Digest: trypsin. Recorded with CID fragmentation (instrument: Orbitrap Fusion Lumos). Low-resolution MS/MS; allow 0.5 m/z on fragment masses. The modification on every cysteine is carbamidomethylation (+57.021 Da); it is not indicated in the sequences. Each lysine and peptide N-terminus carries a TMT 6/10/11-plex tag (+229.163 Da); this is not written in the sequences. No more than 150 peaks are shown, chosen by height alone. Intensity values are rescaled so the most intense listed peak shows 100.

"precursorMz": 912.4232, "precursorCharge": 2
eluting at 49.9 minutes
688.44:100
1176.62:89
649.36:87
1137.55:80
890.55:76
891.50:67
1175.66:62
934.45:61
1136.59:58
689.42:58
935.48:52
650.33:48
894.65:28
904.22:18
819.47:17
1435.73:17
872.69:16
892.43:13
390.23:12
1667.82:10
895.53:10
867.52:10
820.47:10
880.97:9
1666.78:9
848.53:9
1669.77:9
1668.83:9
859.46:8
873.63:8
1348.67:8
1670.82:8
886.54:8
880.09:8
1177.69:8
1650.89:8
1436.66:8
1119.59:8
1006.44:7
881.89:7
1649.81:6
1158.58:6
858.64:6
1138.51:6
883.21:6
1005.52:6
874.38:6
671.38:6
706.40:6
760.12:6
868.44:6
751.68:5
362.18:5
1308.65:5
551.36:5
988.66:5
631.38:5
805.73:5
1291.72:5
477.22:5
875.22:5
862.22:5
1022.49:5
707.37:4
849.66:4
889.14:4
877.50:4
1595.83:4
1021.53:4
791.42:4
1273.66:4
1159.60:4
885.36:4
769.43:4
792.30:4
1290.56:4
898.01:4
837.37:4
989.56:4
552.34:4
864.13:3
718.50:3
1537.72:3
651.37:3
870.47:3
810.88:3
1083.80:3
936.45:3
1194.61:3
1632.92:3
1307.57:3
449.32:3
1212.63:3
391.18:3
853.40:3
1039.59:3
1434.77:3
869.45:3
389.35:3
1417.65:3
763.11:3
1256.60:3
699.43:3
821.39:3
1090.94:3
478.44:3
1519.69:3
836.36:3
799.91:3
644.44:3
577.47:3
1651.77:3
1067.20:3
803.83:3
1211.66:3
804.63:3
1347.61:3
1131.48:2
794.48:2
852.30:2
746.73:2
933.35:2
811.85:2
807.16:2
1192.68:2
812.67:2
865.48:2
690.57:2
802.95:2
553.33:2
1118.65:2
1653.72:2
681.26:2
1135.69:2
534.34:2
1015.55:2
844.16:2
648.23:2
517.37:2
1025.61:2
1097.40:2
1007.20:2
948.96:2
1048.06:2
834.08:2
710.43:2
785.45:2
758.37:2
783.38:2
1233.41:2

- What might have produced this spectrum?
  1. CSGDGLDSDGNQTLR	99%

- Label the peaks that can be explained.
  389.35	y3
390.23	b1
391.18	b1 13C
449.32	a2
477.22	b2
517.37	y4
534.34	b3
649.36	b4
650.33	b4 13C
671.38	y6-17
688.44	y6
689.42	y6 13C
706.40	b5
785.45	y7-18
819.47	b6
820.47	b6 13C
890.55	y8
934.45	b7
1005.52	y9
1021.53	b8
1118.65	y10
1136.59	b9
1158.58	y11-17
1159.60	y11-17 13C
1175.66	y11
1273.66	y12-17
1307.57	b11
1347.61	y13
1434.77	y14
1435.73	b12
1436.66	b12 13C
1519.69	b13-17
1649.81	b14
1650.89	b14 13C

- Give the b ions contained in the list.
  b1, b2, b3, b4, b5, b6, b7, b8, b9, b11, b12 and b14.

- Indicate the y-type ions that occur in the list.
  y3, y4, y6, y8, y9, y10, y11, y13 and y14.

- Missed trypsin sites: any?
  Missed cleavages: none.